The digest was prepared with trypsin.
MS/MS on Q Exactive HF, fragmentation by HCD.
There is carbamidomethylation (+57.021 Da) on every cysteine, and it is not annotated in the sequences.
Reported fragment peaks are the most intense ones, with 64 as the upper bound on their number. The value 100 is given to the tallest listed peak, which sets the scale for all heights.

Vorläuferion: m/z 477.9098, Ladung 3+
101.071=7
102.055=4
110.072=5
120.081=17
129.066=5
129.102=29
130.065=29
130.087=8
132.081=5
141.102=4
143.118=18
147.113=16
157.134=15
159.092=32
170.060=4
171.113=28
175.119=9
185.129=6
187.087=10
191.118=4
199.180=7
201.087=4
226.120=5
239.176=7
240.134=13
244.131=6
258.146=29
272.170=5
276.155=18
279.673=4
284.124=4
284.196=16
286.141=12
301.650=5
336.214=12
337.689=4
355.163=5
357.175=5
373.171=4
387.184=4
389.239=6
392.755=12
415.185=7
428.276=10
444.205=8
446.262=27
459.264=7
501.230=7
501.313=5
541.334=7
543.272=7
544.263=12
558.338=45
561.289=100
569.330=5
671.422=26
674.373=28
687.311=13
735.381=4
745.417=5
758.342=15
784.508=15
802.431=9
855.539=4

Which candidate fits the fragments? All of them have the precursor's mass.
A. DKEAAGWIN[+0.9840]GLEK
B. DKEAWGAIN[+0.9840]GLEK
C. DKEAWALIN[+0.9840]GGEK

Answer: B
Matched b and y ions per candidate: 12 for A, 15 for B and 7 for C.

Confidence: very high
Interpreted peaks: internal-GA-CO = 101.071; imm(E) = 102.055; internal-GA = 129.066; y1-H2O = 129.102; y1-NH3 = 130.087; internal-GL-CO = 143.118; y1 = 147.113; internal-AI-CO = 157.134; imm(W) = 159.092; internal-GL = 171.113; internal-AI = 185.129; b3++ = 187.087; internal-EA = 201.087; b2-H2O = 226.120; b2 = 244.131; y2-H2O = 258.146; y2 = 276.155; internal-IN[+0.9840]G = 286.141; y6++ = 337.689; b3-H2O = 355.163; internal-GAIN[+0.9840] = 357.175; b3 = 373.171; y3 = 389.239; internal-N[+0.9840]GLE = 415.185; b4 = 444.205; y4 = 446.262; y5-H2O = 543.272; y5-NH3 = 544.263; y5 = 561.289; y6 = 674.373; b6 = 687.311; y7 = 745.417; b7 = 758.342; y8 = 802.431